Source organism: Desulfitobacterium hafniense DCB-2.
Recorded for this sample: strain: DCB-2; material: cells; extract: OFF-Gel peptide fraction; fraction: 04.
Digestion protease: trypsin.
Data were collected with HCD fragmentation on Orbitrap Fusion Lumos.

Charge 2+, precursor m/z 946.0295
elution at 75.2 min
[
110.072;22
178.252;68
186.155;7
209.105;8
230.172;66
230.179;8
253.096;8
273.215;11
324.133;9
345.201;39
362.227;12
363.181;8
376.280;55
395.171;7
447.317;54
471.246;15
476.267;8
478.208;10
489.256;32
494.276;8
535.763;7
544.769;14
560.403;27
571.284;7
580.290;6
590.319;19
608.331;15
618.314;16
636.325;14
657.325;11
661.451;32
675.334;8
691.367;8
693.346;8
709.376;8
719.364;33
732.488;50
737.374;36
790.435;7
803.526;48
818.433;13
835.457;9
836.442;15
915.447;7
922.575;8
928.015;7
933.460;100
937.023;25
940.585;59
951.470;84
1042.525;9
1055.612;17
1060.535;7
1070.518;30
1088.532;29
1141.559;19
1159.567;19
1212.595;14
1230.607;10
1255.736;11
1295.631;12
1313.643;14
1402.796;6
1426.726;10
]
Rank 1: unknown
Precursor neutral mass: 1890.044 Da